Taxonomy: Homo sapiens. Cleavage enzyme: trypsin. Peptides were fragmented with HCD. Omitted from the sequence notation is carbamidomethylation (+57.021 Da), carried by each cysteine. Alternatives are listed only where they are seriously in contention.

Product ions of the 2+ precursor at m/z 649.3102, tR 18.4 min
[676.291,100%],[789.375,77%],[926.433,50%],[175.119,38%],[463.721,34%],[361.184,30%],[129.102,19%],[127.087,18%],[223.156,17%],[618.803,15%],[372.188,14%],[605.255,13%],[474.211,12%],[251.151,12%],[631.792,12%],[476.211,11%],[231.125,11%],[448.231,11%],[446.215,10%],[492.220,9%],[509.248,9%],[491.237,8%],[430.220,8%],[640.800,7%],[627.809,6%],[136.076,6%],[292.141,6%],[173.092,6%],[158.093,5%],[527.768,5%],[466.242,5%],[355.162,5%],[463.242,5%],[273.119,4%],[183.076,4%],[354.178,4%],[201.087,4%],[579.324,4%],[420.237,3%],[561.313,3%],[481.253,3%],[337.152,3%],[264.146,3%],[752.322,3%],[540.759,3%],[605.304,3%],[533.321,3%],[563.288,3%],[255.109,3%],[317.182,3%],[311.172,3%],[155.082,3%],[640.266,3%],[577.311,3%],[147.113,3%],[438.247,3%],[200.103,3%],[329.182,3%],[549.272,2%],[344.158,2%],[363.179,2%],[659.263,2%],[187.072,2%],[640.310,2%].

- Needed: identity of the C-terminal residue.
  It is arginine (R).

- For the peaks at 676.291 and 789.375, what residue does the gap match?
  The difference is 113.084, which corresponds to leucine or isoleucine (L/I), residue mass 113.084.

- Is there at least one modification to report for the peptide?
  Yes, it has carbamylation on the N-terminus.

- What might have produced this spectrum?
  [+43.0058]-EAKHIAEDADR (very likely, 95%)

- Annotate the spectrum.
  158.09 -> y1-NH3 | 173.09 -> int(AE-CO) | 175.12 -> y1 | 183.08 -> int(AE-H2O) | 187.07 -> int(DA) | 201.09 -> int(AE) | 223.16 -> int(HI-CO) | 251.15 -> int(HI) | 273.12 -> y2-NH3 | 344.16 -> y3-NH3 | 354.18 -> b3-H2O | 355.16 -> b3-NH3 | 361.18 -> y3 | 372.19 -> b3 | 463.72 -> y8++ | 476.21 -> y4 | 481.25 -> a4 | 491.24 -> b4-H2O | 492.22 -> b4-NH3 | 509.25 -> b4 | 527.77 -> y9++ | 563.29 -> y10++ | 605.26 -> y5 | 605.30 -> b5-NH3 | 640.31 -> precursor-H2O++ | 640.80 -> precursor-NH3++ | 659.26 -> y6-NH3 | 676.29 -> y6 | 789.38 -> y7 | 926.43 -> y8

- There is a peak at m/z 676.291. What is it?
  mz=676.291; ion=y6; description=the last 6 residues (AEDADR), charge 1+